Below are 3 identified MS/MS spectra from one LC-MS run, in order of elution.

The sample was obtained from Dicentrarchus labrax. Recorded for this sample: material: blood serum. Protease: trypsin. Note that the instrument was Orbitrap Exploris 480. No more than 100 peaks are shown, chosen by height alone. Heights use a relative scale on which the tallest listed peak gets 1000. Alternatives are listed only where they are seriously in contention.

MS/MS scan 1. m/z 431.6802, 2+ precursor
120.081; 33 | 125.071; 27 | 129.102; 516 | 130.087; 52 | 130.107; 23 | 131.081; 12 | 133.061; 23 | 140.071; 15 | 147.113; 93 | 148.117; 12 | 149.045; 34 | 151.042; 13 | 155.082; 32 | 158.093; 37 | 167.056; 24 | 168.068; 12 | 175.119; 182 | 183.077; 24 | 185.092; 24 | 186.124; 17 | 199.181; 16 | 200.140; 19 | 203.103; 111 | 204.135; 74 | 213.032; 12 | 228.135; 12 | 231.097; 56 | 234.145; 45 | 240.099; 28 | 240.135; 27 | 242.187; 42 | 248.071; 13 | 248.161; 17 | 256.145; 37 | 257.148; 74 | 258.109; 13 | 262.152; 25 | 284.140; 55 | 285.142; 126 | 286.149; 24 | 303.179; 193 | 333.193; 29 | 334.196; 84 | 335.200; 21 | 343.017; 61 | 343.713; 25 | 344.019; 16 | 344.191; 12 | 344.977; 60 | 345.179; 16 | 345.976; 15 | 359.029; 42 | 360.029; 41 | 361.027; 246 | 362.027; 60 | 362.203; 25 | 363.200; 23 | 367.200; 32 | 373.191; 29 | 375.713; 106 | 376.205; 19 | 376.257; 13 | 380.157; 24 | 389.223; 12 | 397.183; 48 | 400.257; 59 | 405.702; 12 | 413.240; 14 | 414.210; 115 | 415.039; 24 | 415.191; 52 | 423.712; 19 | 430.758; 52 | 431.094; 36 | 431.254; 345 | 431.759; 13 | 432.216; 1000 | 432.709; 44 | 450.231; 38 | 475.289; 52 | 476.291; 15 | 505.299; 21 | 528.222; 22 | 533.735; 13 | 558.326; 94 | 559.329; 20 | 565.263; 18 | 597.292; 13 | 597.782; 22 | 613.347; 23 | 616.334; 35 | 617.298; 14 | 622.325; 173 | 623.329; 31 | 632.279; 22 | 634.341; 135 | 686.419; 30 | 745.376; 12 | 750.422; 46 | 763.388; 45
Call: [Gln->pyro-Glu]-QADDSTSR - 90%
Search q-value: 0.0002
Species: Dicentrarchus labrax
Fragment ions:
m/z 155.082: a2+
m/z 158.093: y1-NH3+
m/z 175.119: y1+
m/z 183.077: b2+
m/z 262.152: y2+
m/z 363.200: y3+
m/z 450.231: y4+
m/z 565.263: y5+

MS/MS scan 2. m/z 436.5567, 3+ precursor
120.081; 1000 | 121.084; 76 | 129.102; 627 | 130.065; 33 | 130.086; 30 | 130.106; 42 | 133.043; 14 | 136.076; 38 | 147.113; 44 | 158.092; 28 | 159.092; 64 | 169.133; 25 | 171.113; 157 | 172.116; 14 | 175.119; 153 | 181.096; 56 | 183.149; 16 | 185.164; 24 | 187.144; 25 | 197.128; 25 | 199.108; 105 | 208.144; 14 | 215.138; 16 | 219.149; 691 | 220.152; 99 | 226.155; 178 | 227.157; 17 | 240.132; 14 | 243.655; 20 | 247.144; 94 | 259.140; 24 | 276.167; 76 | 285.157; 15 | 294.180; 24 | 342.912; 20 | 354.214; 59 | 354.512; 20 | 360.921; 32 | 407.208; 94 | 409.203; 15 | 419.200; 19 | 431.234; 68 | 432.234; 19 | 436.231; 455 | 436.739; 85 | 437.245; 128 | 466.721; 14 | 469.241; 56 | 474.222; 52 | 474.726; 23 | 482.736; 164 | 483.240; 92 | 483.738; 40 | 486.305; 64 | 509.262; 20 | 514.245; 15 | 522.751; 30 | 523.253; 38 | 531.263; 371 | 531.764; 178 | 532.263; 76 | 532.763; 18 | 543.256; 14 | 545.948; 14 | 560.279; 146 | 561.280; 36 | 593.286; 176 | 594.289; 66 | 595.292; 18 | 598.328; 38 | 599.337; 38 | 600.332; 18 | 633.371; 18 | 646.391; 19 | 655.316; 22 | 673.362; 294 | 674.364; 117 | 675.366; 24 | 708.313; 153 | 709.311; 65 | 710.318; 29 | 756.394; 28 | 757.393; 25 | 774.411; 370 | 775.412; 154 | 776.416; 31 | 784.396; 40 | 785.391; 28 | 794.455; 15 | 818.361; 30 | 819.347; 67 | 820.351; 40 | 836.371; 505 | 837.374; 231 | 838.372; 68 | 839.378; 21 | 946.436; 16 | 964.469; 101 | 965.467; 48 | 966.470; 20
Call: FVPKQDWMTR - 99%
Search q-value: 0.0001
Fragment ions:
m/z 120.081: immonium F
m/z 121.084: immonium F isotope
m/z 158.092: y1-NH3+
m/z 159.092: immonium W
m/z 169.133: int. VP-CO
m/z 175.119: y1+
m/z 197.128: int. VP
m/z 219.149: a2+
m/z 220.152: a2+ isotope
m/z 226.155: int. PK
m/z 227.157: int. PK isotope
m/z 247.144: b2+
m/z 259.140: y2-NH3+
m/z 276.167: y2+
m/z 354.214: int. PKQ
m/z 354.512: y8+++
m/z 407.208: y3+
m/z 469.241: int. PKQD
m/z 474.222: y7-NH3++
m/z 474.726: y7-NH3++ isotope
m/z 482.736: y7++
m/z 483.240: y7++ isotope
m/z 483.738: y7++ 2nd isotope
m/z 522.751: y8-NH3++
m/z 523.253: y8-NH3++ isotope
m/z 531.263: y8++
m/z 531.764: y8++ isotope
m/z 532.263: y8++ 2nd isotope
m/z 532.763: y8++ 3rd isotope
m/z 593.286: y4+
m/z 594.289: y4+ isotope
m/z 595.292: y4+ 2nd isotope
m/z 655.316: int. PKQDW
m/z 708.313: y5+
m/z 709.311: y5+ isotope
m/z 710.318: y5+ 2nd isotope
m/z 818.361: y6-H2O+
m/z 819.347: y6-NH3+
m/z 820.351: y6-NH3+ isotope
m/z 836.371: y6+
m/z 837.374: y6+ isotope
m/z 838.372: y6+ 2nd isotope
m/z 839.378: y6+ 3rd isotope
m/z 964.469: y7+
m/z 965.467: y7+ isotope
m/z 966.470: y7+ 2nd isotope

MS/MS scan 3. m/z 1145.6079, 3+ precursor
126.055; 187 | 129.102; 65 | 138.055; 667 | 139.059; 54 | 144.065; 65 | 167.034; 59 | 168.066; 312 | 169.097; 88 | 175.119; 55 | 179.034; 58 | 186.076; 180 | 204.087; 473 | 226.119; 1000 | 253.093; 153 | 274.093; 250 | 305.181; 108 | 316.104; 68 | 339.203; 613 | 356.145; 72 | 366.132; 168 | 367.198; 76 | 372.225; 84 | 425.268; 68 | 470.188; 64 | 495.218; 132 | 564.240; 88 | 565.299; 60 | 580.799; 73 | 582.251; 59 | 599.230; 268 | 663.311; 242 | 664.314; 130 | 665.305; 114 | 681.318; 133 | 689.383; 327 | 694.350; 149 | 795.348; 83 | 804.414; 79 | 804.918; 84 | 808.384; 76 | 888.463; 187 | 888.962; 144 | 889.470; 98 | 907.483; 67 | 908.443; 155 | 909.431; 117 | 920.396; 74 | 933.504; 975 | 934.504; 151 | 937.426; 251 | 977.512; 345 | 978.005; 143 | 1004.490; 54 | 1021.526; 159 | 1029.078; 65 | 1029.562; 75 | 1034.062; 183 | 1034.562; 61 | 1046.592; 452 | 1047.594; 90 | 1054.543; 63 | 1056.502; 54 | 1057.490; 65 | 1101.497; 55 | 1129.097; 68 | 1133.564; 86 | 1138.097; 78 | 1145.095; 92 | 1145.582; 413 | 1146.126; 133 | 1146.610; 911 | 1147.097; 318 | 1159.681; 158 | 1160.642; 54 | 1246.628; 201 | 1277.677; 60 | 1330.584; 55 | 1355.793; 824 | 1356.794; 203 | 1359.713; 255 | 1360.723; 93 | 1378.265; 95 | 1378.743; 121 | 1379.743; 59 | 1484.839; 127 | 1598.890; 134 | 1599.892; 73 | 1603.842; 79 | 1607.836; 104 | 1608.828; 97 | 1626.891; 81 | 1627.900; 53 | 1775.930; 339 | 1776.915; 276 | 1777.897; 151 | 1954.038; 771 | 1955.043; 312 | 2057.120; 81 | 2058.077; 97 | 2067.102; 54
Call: DHLESVPVSTIVTPALPAPTNLQFGGVGPDHIR - 99%
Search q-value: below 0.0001
Species: Dicentrarchus labrax
Fragment ions:
m/z 175.119: y1+
m/z 253.093: b2+
m/z 425.268: y3+
m/z 495.218: b4+
m/z 564.240: b5-H2O+
m/z 580.799: b11-H2O++
m/z 582.251: b5+
m/z 663.311: b6-H2O+
m/z 664.314: b6-H2O+ isotope
m/z 681.318: b6+
m/z 694.350: y6+
m/z 804.414: y15++
m/z 804.918: y15++ isotope
m/z 888.463: y17++
m/z 888.962: y17++ isotope
m/z 889.470: y17++ 2nd isotope
m/z 907.483: y9+
m/z 1054.543: y10+
m/z 1129.097: y22++
m/z 1277.677: b12+
m/z 1378.743: b13+
m/z 1379.743: b13+ isotope
m/z 1607.836: y15+
m/z 1608.828: y15+ isotope
m/z 1775.930: y17+
m/z 2057.120: y20+